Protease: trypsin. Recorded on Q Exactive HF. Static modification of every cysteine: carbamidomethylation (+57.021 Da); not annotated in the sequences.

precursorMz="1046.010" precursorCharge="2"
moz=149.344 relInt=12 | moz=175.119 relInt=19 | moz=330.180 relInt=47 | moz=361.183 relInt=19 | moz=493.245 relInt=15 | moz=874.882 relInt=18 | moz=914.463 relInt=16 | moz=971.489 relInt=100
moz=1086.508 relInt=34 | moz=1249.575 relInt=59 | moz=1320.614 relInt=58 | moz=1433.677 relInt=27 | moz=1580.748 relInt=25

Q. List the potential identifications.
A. FSLYFLAYDGPQSLQGER
Match probability: 99%

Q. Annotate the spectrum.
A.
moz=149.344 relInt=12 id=? | moz=175.119 relInt=19 id=y1 | moz=330.180 relInt=47 id=b3-H2O | moz=361.183 relInt=19 id=y3 | moz=493.245 relInt=15 id=b4-H2O | moz=874.882 relInt=18 id=? | moz=914.463 relInt=16 id=y8 | moz=971.489 relInt=100 id=y9
moz=1086.508 relInt=34 id=y10 | moz=1249.575 relInt=59 id=y11 | moz=1320.614 relInt=58 id=y12 | moz=1433.677 relInt=27 id=y13 | moz=1580.748 relInt=25 id=y14

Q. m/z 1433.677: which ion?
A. m/z 1433.677, ion y13, the last 13 residues (LAYDGPQSLQGER), charge 1+.

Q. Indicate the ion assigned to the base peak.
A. The m/z 971.489 peak is y9, meaning the last 9 residues (GPQSLQGER), charge 1+.

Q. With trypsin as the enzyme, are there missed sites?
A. No missed cleavages.

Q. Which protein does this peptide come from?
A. Lactoylglutathione lyase (ASPBRDRAFT_190969, A0A1L9V154), residues 45 to 62.